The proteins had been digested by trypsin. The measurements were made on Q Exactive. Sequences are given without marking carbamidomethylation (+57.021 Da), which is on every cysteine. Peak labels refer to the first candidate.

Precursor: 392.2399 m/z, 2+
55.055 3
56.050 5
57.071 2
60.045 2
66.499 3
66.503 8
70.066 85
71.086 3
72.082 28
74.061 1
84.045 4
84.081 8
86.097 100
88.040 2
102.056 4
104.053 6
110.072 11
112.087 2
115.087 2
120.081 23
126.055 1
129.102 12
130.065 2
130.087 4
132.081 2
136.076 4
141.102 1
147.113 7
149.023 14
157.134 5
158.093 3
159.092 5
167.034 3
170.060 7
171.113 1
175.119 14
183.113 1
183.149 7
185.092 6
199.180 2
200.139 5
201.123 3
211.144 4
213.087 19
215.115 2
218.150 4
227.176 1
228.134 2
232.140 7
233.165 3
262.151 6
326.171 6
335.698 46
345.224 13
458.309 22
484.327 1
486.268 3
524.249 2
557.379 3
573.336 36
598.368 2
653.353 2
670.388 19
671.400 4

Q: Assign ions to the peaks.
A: 175.119 -> y1 +R, 232.140 -> y2 +G, 345.224 -> y3 +I, 458.309 -> y4 +I, 573.336 -> y5 +D, 670.388 -> y6 +P, 335.698 -> y6++, 211.144 -> b2 +LP, 326.171 -> b3 +D, 158.093 -> y1-NH3, 215.115 -> y2-NH3, 183.149 -> a2, 171.113 -> internal IG, 185.092 -> internal PD-CO, 199.180 -> internal II-CO, 213.087 -> internal PD, 227.176 -> internal II, 70.066 -> imm P, 86.097 -> imm L/I, 88.040 -> imm D, 112.087 -> imm R-NH3

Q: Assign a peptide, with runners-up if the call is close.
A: LPDIIGR - very strong, 99%

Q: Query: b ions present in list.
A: b2 and b3.

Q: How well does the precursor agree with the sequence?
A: The theoretical value, m/z 392.2398, yields a relative error of +0.3 ppm.

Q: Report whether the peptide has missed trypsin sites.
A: The peptide contains none.